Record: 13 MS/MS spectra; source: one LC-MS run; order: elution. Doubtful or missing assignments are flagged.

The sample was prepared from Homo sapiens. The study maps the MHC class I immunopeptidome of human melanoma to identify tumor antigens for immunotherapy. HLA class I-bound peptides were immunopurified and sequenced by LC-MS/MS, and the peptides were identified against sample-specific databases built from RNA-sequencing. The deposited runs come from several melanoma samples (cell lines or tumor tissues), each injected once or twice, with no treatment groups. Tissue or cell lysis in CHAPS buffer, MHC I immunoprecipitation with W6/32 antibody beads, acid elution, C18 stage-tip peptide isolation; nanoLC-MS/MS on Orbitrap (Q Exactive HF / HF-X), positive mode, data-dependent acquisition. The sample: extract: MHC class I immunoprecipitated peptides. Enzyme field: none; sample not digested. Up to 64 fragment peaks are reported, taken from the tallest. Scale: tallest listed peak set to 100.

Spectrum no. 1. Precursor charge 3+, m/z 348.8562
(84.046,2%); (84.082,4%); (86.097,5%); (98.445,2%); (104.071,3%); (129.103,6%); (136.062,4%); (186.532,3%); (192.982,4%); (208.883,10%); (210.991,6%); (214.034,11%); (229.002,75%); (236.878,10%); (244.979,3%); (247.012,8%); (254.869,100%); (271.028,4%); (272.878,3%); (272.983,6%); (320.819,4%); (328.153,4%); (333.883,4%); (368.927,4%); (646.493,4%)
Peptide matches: unassigned

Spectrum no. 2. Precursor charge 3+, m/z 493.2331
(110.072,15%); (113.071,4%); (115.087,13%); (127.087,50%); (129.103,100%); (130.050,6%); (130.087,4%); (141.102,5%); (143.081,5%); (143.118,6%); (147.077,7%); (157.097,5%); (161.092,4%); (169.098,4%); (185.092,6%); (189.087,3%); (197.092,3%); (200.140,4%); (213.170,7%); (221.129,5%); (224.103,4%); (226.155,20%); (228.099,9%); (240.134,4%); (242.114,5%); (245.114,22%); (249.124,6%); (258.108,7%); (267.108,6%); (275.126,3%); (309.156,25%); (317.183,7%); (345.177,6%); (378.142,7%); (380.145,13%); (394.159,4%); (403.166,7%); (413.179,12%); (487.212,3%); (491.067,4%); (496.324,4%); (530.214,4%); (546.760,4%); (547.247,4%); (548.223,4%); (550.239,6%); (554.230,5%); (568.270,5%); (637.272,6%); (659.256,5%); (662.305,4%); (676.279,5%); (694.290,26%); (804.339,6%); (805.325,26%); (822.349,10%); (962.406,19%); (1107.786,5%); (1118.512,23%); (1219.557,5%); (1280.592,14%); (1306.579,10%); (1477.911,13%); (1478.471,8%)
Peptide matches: no peptide assigned

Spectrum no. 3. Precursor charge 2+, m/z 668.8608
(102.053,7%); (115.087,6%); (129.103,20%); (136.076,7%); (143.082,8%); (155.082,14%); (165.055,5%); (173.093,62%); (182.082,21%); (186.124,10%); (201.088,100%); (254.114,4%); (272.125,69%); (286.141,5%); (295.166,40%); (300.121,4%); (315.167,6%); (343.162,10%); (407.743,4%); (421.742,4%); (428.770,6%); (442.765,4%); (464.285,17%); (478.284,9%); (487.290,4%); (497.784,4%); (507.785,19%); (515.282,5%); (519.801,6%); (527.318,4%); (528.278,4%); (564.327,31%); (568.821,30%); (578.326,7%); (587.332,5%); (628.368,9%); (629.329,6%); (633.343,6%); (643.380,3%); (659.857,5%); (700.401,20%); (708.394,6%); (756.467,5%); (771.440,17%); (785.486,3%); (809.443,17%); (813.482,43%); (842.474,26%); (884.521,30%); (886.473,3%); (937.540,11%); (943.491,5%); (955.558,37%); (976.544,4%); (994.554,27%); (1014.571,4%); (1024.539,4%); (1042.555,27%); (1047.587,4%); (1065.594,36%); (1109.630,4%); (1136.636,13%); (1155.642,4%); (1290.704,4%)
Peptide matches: unassigned

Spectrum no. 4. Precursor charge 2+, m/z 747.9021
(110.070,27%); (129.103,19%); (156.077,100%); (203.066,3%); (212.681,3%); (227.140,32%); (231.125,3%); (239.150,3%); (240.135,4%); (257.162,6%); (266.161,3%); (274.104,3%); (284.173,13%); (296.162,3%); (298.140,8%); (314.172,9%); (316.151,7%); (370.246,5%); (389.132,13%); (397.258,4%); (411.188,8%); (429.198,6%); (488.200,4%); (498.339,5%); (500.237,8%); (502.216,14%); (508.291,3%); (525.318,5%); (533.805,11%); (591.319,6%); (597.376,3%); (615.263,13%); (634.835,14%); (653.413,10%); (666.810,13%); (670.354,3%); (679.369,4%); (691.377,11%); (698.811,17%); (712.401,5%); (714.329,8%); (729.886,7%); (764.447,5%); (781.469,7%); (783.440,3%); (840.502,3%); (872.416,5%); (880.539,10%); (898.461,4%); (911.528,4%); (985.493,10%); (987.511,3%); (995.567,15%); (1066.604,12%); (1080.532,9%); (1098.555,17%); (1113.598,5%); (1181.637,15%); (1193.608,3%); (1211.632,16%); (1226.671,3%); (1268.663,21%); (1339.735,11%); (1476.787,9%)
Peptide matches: none found

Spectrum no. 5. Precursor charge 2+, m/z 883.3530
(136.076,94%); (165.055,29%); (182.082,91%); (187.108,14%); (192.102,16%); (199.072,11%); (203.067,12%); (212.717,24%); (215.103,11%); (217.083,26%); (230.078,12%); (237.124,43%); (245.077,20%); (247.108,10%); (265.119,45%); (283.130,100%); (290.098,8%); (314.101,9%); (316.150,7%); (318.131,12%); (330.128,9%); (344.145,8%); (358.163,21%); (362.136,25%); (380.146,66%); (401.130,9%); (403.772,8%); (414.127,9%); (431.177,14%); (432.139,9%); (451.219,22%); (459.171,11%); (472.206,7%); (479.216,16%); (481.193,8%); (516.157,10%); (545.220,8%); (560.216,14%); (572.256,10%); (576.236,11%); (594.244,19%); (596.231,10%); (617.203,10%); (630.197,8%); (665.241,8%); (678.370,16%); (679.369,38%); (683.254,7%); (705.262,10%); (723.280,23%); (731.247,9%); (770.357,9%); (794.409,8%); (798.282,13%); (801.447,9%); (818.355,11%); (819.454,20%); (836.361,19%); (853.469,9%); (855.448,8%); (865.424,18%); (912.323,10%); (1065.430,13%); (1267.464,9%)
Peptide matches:
1. YTDVDELNDSDSETY (0.99)
Theoretical neutral mass: 1764.6850 Da | Intensity explained: 69% | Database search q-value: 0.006
Marked peaks:
(136.076,94%) <Y immonium>; (165.055,29%) <n/a>; (182.082,91%) <y1>; (187.108,14%) <int. DV-CO>; (192.102,16%) <n/a>; (199.072,11%) <int. TD-H2O>; (203.067,12%) <int. DS>; (212.717,24%) <n/a>; (215.103,11%) <int. DV>; (217.083,26%) <int. TD>; (230.078,12%) <int. ND>; (237.124,43%) <a2>; (245.077,20%) <int. DE>; (247.108,10%) <b2-H2O>; (265.119,45%) <b2>; (283.130,100%) <y2>; (290.098,8%) <int. SDS>; (314.101,9%) <n/a>; (316.150,7%) <int. TDV>; (318.131,12%) <int. SET>; (330.128,9%) <int. DVD>; (344.145,8%) <int. VDE>; (358.163,21%) <int. DEL>; (362.136,25%) <b3-H2O>; (380.146,66%) <b3>; (401.130,9%) <n/a>; (403.772,8%) <n/a>; (414.127,9%) <n/a>; (431.177,14%) <int. TDVD>; (432.139,9%) <int. NDSD>; (451.219,22%) <a4>; (459.171,11%) <int. DVDE>; (472.206,7%) <int. DELN>; (479.216,16%) <b4>; (481.193,8%) <y4-H2O>; (516.157,10%) <n/a>; (545.220,8%) <n/a>; (560.216,14%) <n/a>; (572.256,10%) <n/a>; (576.236,11%) <b5-H2O>; (594.244,19%) <b5>; (596.231,10%) <n/a>; (617.203,10%) <n/a>; (630.197,8%) <n/a>; (665.241,8%) <n/a>; (678.370,16%) <n/a>; (679.369,38%) <n/a>; (683.254,7%) <y6-H2O>; (705.262,10%) <n/a>; (723.280,23%) <b6>; (731.247,9%) <n/a>; (770.357,9%) <n/a>; (794.409,8%) <n/a>; (798.282,13%) <y7-H2O>; (801.447,9%) <n/a>; (818.355,11%) <b7-H2O>; (819.454,20%) <n/a>; (836.361,19%) <n/a>; (853.469,9%) <n/a>; (855.448,8%) <n/a>; (865.424,18%) <n/a>; (912.323,10%) <y8-H2O>; (1065.430,13%) <n/a>; (1267.464,9%) <n/a>

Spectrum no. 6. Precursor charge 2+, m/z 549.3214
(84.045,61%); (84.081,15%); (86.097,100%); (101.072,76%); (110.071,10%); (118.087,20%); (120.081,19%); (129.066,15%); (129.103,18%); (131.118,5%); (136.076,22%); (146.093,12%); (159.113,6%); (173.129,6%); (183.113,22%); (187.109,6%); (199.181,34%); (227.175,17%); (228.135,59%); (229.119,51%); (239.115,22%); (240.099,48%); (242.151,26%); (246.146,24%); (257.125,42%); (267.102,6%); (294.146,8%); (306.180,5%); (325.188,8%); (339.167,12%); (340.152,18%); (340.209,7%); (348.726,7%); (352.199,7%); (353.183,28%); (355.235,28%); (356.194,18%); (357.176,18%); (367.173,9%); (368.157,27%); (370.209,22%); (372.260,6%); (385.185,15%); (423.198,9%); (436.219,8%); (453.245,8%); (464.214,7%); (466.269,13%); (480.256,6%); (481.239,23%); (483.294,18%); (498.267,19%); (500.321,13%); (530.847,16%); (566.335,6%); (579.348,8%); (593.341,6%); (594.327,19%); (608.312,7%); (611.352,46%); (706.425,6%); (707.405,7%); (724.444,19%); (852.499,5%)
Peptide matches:
1. LLQQQIQQV (0.98)
Theoretical neutral mass: 1096.6241 Da | Intensity explained: 56% | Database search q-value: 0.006
Marked peaks:
(84.045,61%) <Q-NH3 immonium>; (84.081,15%) <n/a>; (86.097,100%) <L/I immonium>; (101.072,76%) <Q immonium>; (110.071,10%) <n/a>; (118.087,20%) <y1>; (120.081,19%) <n/a>; (129.066,15%) <n/a>; (129.103,18%) <n/a>; (131.118,5%) <n/a>; (136.076,22%) <n/a>; (146.093,12%) <n/a>; (159.113,6%) <n/a>; (173.129,6%) <n/a>; (183.113,22%) <n/a>; (187.109,6%) <n/a>; (199.181,34%) <a2>; (227.175,17%) <b2>; (228.135,59%) <y2-H2O>; (229.119,51%) <y2-NH3>; (239.115,22%) <n/a>; (240.099,48%) <n/a>; (242.151,26%) <n/a>; (246.146,24%) <y2>; (257.125,42%) <n/a>; (267.102,6%) <n/a>; (294.146,8%) <n/a>; (306.180,5%) <n/a>; (325.188,8%) <n/a>; (339.167,12%) <n/a>; (340.152,18%) <n/a>; (340.209,7%) <n/a>; (348.726,7%) <n/a>; (352.199,7%) <n/a>; (353.183,28%) <n/a>; (355.235,28%) <b3>; (356.194,18%) <y3-H2O>; (357.176,18%) <y3-NH3>; (367.173,9%) <n/a>; (368.157,27%) <n/a>; (370.209,22%) <int. LQQ>; (372.260,6%) <n/a>; (385.185,15%) <int. QQQ>; (423.198,9%) <n/a>; (436.219,8%) <n/a>; (453.245,8%) <n/a>; (464.214,7%) <n/a>; (466.269,13%) <b4-NH3>; (480.256,6%) <n/a>; (481.239,23%) <n/a>; (483.294,18%) <b4>; (498.267,19%) <int. LQQQ>; (500.321,13%) <n/a>; (530.847,16%) <n/a>; (566.335,6%) <n/a>; (579.348,8%) <n/a>; (593.341,6%) <b5-H2O>; (594.327,19%) <b5-NH3>; (608.312,7%) <n/a>; (611.352,46%) <b5>; (706.425,6%) <b6-H2O>; (707.405,7%) <b6-NH3>; (724.444,19%) <b6>; (852.499,5%) <b7>

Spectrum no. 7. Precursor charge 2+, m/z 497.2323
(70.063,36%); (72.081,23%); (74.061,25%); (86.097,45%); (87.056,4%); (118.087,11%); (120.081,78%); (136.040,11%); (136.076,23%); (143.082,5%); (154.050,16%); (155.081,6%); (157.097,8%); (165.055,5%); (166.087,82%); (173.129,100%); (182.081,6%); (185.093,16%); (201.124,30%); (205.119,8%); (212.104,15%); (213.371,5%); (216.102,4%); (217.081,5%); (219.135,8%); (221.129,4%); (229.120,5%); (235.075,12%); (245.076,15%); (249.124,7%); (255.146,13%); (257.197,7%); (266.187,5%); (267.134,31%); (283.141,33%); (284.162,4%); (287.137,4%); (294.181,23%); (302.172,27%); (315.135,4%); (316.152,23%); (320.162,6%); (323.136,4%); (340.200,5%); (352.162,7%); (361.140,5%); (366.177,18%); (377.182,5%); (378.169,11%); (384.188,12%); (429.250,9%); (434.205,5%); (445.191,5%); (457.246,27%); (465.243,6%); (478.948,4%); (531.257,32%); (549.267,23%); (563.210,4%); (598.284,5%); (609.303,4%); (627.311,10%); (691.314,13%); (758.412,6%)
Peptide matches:
1. SLDEPGGATF (0.90)
Theoretical neutral mass: 992.4451 Da | Intensity explained: 62% | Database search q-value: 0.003
Marked peaks:
(70.063,36%) <P immonium>; (72.081,23%) <n/a>; (74.061,25%) <T immonium>; (86.097,45%) <L/I immonium>; (87.056,4%) <n/a>; (118.087,11%) <n/a>; (120.081,78%) <F immonium>; (136.040,11%) <n/a>; (136.076,23%) <n/a>; (143.082,5%) <n/a>; (154.050,16%) <n/a>; (155.081,6%) <int. PG>; (157.097,8%) <n/a>; (165.055,5%) <n/a>; (166.087,82%) <y1>; (173.129,100%) <a2>; (182.081,6%) <n/a>; (185.093,16%) <n/a>; (201.124,30%) <b2>; (205.119,8%) <n/a>; (212.104,15%) <int. PGG>; (213.371,5%) <n/a>; (216.102,4%) <n/a>; (217.081,5%) <int. DE-CO>; (219.135,8%) <n/a>; (221.129,4%) <n/a>; (229.120,5%) <int. LD>; (235.075,12%) <n/a>; (245.076,15%) <int. DE>; (249.124,7%) <y2-H2O>; (255.146,13%) <n/a>; (257.197,7%) <n/a>; (266.187,5%) <n/a>; (267.134,31%) <y2>; (283.141,33%) <int. PGGA>; (284.162,4%) <n/a>; (287.137,4%) <int. GGAT>; (294.181,23%) <n/a>; (302.172,27%) <n/a>; (315.135,4%) <n/a>; (316.152,23%) <b3>; (320.162,6%) <y3-H2O>; (323.136,4%) <n/a>; (340.200,5%) <n/a>; (352.162,7%) <n/a>; (361.140,5%) <n/a>; (366.177,18%) <n/a>; (377.182,5%) <y4-H2O>; (378.169,11%) <n/a>; (384.188,12%) <int. PGGAT>; (429.250,9%) <n/a>; (434.205,5%) <y5-H2O>; (445.191,5%) <b4>; (457.246,27%) <n/a>; (465.243,6%) <n/a>; (478.948,4%) <n/a>; (531.257,32%) <y6-H2O>; (549.267,23%) <y6>; (563.210,4%) <n/a>; (598.284,5%) <n/a>; (609.303,4%) <n/a>; (627.311,10%) <n/a>; (691.314,13%) <n/a>; (758.412,6%) <n/a>

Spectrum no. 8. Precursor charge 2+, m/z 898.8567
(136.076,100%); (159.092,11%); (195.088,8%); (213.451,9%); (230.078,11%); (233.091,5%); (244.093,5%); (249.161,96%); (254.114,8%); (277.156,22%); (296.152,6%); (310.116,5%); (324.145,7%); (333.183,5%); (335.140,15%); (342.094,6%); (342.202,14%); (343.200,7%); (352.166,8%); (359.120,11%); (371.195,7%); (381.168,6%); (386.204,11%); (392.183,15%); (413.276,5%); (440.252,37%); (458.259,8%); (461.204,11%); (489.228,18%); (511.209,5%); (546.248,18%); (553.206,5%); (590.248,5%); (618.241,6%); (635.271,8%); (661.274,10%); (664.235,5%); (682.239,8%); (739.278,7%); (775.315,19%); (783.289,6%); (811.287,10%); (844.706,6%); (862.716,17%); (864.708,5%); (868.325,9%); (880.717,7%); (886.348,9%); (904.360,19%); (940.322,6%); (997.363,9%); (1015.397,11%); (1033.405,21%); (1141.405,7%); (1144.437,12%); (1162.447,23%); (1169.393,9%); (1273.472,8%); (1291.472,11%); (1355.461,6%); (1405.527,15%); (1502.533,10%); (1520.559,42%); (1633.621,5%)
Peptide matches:
1. YLDNEEEENDGHWF (0.99)
Theoretical neutral mass: 1795.6962 Da | Intensity explained: 65% | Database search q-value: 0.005
Marked peaks:
(136.076,100%) <Y immonium>; (159.092,11%) <W immonium>; (195.088,8%) <int. GH>; (213.451,9%) <n/a>; (230.078,11%) <int. DN>; (233.091,5%) <n/a>; (244.093,5%) <int. NE>; (249.161,96%) <a2>; (254.114,8%) <n/a>; (277.156,22%) <b2>; (296.152,6%) <int. HW-CO>; (310.116,5%) <int. DGH>; (324.145,7%) <int. HW>; (333.183,5%) <n/a>; (335.140,15%) <n/a>; (342.094,6%) <n/a>; (342.202,14%) <n/a>; (343.200,7%) <n/a>; (352.166,8%) <y2>; (359.120,11%) <int. DNE>; (371.195,7%) <n/a>; (381.168,6%) <int. GHW>; (386.204,11%) <n/a>; (392.183,15%) <b3>; (413.276,5%) <n/a>; (440.252,37%) <n/a>; (458.259,8%) <n/a>; (461.204,11%) <n/a>; (489.228,18%) <y3>; (511.209,5%) <n/a>; (546.248,18%) <y4>; (553.206,5%) <n/a>; (590.248,5%) <n/a>; (618.241,6%) <b5-NH3>; (635.271,8%) <b5>; (661.274,10%) <y5>; (664.235,5%) <n/a>; (682.239,8%) <n/a>; (739.278,7%) <n/a>; (775.315,19%) <y6>; (783.289,6%) <n/a>; (811.287,10%) <n/a>; (844.706,6%) <n/a>; (862.716,17%) <n/a>; (864.708,5%) <n/a>; (868.325,9%) <n/a>; (880.717,7%) <n/a>; (886.348,9%) <y7-H2O>; (904.360,19%) <y7>; (940.322,6%) <n/a>; (997.363,9%) <n/a>; (1015.397,11%) <y8-H2O>; (1033.405,21%) <y8>; (1141.405,7%) <n/a>; (1144.437,12%) <y9-H2O>; (1162.447,23%) <y9>; (1169.393,9%) <n/a>; (1273.472,8%) <y10-H2O>; (1291.472,11%) <n/a>; (1355.461,6%) <n/a>; (1405.527,15%) <y11>; (1502.533,10%) <y12-H2O>; (1520.559,42%) <y12>; (1633.621,5%) <n/a>

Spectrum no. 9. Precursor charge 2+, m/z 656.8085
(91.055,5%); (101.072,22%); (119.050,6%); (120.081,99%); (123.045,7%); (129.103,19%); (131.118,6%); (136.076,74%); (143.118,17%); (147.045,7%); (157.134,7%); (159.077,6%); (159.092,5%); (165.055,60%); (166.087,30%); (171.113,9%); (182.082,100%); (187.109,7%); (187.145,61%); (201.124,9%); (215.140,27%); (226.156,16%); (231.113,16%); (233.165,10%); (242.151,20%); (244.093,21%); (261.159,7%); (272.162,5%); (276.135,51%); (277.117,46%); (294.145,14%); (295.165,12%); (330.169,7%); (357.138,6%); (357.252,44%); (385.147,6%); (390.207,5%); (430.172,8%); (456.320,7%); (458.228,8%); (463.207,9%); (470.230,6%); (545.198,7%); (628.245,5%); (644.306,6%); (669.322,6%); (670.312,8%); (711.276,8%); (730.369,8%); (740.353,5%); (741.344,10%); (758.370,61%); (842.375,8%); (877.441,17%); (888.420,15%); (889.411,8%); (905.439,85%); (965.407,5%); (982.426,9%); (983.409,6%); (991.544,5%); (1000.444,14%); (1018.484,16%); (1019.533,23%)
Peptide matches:
1. TIDQWDTTGLY (0.95)
Theoretical neutral mass: 1311.5983 Da | Intensity explained: 30% | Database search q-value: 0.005
Marked peaks:
(91.055,5%) <n/a>; (101.072,22%) <Q immonium>; (119.050,6%) <n/a>; (120.081,99%) <n/a>; (123.045,7%) <n/a>; (129.103,19%) <n/a>; (131.118,6%) <n/a>; (136.076,74%) <Y immonium>; (143.118,17%) <n/a>; (147.045,7%) <n/a>; (157.134,7%) <n/a>; (159.077,6%) <n/a>; (159.092,5%) <W immonium>; (165.055,60%) <n/a>; (166.087,30%) <n/a>; (171.113,9%) <n/a>; (182.082,100%) <y1>; (187.109,7%) <n/a>; (187.145,61%) <a2>; (201.124,9%) <n/a>; (215.140,27%) <b2>; (226.156,16%) <n/a>; (231.113,16%) <n/a>; (233.165,10%) <n/a>; (242.151,20%) <n/a>; (244.093,21%) <n/a>; (261.159,7%) <n/a>; (272.162,5%) <int. TGL>; (276.135,51%) <n/a>; (277.117,46%) <n/a>; (294.145,14%) <n/a>; (295.165,12%) <y2>; (330.169,7%) <b3>; (357.138,6%) <n/a>; (357.252,44%) <n/a>; (385.147,6%) <n/a>; (390.207,5%) <n/a>; (430.172,8%) <int. DQW>; (456.320,7%) <n/a>; (458.228,8%) <b4>; (463.207,9%) <n/a>; (470.230,6%) <n/a>; (545.198,7%) <int. DQWD>; (628.245,5%) <n/a>; (644.306,6%) <b5>; (669.322,6%) <y6>; (670.312,8%) <n/a>; (711.276,8%) <n/a>; (730.369,8%) <n/a>; (740.353,5%) <n/a>; (741.344,10%) <n/a>; (758.370,61%) <n/a>; (842.375,8%) <b7-H2O>; (877.441,17%) <n/a>; (888.420,15%) <n/a>; (889.411,8%) <n/a>; (905.439,85%) <n/a>; (965.407,5%) <n/a>; (982.426,9%) <n/a>; (983.409,6%) <n/a>; (991.544,5%) <n/a>; (1000.444,14%) <b9-H2O>; (1018.484,16%) <n/a>; (1019.533,23%) <n/a>

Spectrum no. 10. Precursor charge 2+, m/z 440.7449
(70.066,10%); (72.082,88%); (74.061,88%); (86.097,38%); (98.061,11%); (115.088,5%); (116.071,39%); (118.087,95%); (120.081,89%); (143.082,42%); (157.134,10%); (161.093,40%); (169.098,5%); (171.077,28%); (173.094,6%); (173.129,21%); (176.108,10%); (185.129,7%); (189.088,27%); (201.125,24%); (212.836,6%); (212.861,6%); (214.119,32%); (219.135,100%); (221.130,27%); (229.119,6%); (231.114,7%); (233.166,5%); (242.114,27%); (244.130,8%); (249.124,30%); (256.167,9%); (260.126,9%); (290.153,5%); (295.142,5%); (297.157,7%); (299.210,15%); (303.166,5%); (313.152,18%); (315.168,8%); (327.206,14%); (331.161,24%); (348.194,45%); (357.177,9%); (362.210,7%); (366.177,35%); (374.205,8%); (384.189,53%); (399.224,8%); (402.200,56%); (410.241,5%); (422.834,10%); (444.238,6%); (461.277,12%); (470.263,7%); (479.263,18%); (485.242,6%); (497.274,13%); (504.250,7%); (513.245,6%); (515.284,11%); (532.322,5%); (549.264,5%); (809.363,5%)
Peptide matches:
1. STAAAIFTV (0.99)
Theoretical neutral mass: 879.4702 Da | Intensity explained: 80% | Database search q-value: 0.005
Marked peaks:
(70.066,10%) <n/a>; (72.082,88%) <V immonium>; (74.061,88%) <T immonium>; (86.097,38%) <L/I immonium>; (98.061,11%) <n/a>; (115.088,5%) <int. AA-CO>; (116.071,39%) <n/a>; (118.087,95%) <y1>; (120.081,89%) <F immonium>; (143.082,42%) <int. AA>; (157.134,10%) <int. AI-CO>; (161.093,40%) <a2>; (169.098,5%) <n/a>; (171.077,28%) <b2-H2O>; (173.094,6%) <int. TA>; (173.129,21%) <n/a>; (176.108,10%) <n/a>; (185.129,7%) <int. AI>; (189.088,27%) <b2>; (201.125,24%) <y2-H2O>; (212.836,6%) <n/a>; (212.861,6%) <n/a>; (214.119,32%) <int. AAA>; (219.135,100%) <y2>; (221.130,27%) <int. FT-CO>; (229.119,6%) <n/a>; (231.114,7%) <int. FT-H2O>; (233.166,5%) <n/a>; (242.114,27%) <b3-H2O>; (244.130,8%) <int. TAA>; (249.124,30%) <int. FT>; (256.167,9%) <int. AAI>; (260.126,9%) <b3>; (290.153,5%) <n/a>; (295.142,5%) <n/a>; (297.157,7%) <n/a>; (299.210,15%) <n/a>; (303.166,5%) <a4>; (313.152,18%) <b4-H2O>; (315.168,8%) <int. TAAA>; (327.206,14%) <int. AAAI>; (331.161,24%) <b4>; (348.194,45%) <y3-H2O>; (357.177,9%) <n/a>; (362.210,7%) <int. IFT>; (366.177,35%) <n/a>; (374.205,8%) <a5>; (384.189,53%) <b5-H2O>; (399.224,8%) <n/a>; (402.200,56%) <b5>; (410.241,5%) <n/a>; (422.834,10%) <n/a>; (444.238,6%) <n/a>; (461.277,12%) <y4-H2O>; (470.263,7%) <n/a>; (479.263,18%) <n/a>; (485.242,6%) <n/a>; (497.274,13%) <b6-H2O>; (504.250,7%) <n/a>; (513.245,6%) <n/a>; (515.284,11%) <b6>; (532.322,5%) <n/a>; (549.264,5%) <n/a>; (809.363,5%) <n/a>

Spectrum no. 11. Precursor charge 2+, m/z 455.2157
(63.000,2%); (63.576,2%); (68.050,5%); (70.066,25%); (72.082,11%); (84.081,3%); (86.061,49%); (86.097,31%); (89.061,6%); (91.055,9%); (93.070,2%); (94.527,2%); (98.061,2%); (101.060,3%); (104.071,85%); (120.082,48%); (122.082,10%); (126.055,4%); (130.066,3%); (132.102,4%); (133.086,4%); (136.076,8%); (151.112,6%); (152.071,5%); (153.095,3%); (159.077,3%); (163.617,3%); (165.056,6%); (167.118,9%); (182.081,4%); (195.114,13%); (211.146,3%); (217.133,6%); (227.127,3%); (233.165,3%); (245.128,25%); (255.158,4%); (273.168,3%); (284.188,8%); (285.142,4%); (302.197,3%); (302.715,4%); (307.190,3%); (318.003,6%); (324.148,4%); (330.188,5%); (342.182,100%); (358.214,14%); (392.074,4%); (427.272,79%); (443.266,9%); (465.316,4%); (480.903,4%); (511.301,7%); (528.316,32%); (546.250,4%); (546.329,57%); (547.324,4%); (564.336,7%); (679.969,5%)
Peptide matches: no confident match

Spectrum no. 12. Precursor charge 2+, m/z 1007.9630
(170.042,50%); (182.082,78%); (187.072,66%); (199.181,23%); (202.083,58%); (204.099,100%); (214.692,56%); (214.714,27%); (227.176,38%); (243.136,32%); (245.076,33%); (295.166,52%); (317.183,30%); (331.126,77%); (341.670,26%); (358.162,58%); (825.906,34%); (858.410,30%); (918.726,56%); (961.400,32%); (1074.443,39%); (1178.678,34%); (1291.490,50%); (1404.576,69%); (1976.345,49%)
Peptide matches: no peptide assigned

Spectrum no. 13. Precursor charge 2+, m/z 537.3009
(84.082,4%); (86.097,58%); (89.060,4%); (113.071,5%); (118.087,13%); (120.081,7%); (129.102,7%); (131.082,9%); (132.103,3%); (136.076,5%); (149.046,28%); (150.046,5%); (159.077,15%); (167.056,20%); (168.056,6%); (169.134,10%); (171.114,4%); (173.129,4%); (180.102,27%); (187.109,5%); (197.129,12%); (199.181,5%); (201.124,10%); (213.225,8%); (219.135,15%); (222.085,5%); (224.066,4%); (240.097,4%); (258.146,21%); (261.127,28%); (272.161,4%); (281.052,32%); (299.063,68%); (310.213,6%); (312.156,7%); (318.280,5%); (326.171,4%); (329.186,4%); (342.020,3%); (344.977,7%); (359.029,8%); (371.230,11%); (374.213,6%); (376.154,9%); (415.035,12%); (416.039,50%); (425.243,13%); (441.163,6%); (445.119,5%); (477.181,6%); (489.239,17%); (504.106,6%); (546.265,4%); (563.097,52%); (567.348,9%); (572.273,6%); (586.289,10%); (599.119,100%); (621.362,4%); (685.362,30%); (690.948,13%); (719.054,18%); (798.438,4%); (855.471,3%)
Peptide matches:
1. IM[Oxidation]IDPVLGTV (0.99)
Theoretical neutral mass: 1072.5838 Da | Intensity explained: 33% | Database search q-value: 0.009
Marked peaks:
(84.082,4%) <n/a>; (86.097,58%) <L/I immonium>; (89.060,4%) <n/a>; (113.071,5%) <n/a>; (118.087,13%) <y1>; (120.081,7%) <n/a>; (129.102,7%) <n/a>; (131.082,9%) <n/a>; (132.103,3%) <n/a>; (136.076,5%) <n/a>; (149.046,28%) <n/a>; (150.046,5%) <n/a>; (159.077,15%) <n/a>; (167.056,20%) <n/a>; (168.056,6%) <n/a>; (169.134,10%) <n/a>; (171.114,4%) <n/a>; (173.129,4%) <n/a>; (180.102,27%) <n/a>; (187.109,5%) <n/a>; (197.129,12%) <b2-CH4SO>; (199.181,5%) <n/a>; (201.124,10%) <y2-H2O>; (213.225,8%) <n/a>; (219.135,15%) <y2>; (222.085,5%) <n/a>; (224.066,4%) <n/a>; (240.097,4%) <n/a>; (258.146,21%) <y3-H2O>; (261.127,28%) <b2>; (272.161,4%) <int. LGT>; (281.052,32%) <n/a>; (299.063,68%) <n/a>; (310.213,6%) <b3-CH4SO>; (312.156,7%) <int. DPV>; (318.280,5%) <n/a>; (326.171,4%) <int. IDP>; (329.186,4%) <n/a>; (342.020,3%) <n/a>; (344.977,7%) <n/a>; (359.029,8%) <n/a>; (371.230,11%) <y4-H2O>; (374.213,6%) <b3>; (376.154,9%) <int. M[Oxidation]ID>; (415.035,12%) <n/a>; (416.039,50%) <n/a>; (425.243,13%) <b4-CH4SO>; (441.163,6%) <n/a>; (445.119,5%) <n/a>; (477.181,6%) <n/a>; (489.239,17%) <b4>; (504.106,6%) <n/a>; (546.265,4%) <n/a>; (563.097,52%) <n/a>; (567.348,9%) <y6-H2O>; (572.273,6%) <n/a>; (586.289,10%) <b5>; (599.119,100%) <n/a>; (621.362,4%) <b6-CH4SO>; (685.362,30%) <b6>; (690.948,13%) <n/a>; (719.054,18%) <n/a>; (798.438,4%) <n/a>; (855.471,3%) <b8>